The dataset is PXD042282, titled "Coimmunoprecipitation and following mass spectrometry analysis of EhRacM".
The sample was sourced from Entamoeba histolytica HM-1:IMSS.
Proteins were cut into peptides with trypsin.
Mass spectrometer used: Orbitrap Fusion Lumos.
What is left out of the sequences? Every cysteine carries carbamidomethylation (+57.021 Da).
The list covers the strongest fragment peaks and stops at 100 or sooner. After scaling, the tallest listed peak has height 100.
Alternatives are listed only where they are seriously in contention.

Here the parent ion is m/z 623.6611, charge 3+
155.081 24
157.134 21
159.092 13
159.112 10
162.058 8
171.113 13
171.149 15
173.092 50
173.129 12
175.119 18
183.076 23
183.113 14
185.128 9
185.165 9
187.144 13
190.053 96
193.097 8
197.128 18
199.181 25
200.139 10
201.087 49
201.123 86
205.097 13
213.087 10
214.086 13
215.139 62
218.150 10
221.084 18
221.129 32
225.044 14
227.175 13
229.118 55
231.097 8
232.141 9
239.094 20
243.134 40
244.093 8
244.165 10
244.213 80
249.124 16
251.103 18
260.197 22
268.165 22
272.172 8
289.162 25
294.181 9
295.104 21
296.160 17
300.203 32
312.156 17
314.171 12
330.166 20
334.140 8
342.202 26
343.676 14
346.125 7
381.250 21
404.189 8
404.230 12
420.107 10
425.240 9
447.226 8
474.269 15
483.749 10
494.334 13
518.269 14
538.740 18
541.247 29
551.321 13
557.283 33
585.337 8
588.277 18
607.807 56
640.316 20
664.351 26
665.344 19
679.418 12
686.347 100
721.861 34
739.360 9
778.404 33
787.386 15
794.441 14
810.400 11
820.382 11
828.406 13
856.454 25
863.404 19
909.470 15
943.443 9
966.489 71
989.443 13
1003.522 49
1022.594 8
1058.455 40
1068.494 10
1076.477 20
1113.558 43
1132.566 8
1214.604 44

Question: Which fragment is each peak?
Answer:
  260.197 y2
  551.321 y4
  679.418 y5
  794.441 y6
  909.470 y7
  966.489 y8
  483.749 y8²⁺
  1113.558 y9
  557.283 y9²⁺
  1214.604 y10
  607.807 y10²⁺
  664.351 y11²⁺
  721.861 y12²⁺
  778.404 y13²⁺
  201.087 b2
  314.171 b3
  183.076 b2-H2O
  296.160 b3-H2O
  173.092 a2
  312.156 DIT-H2O internal
  330.166 DIT internal
  342.202 ILD internal

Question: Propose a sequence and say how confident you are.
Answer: {"EAILDITFGDDKYQLK": "secure"}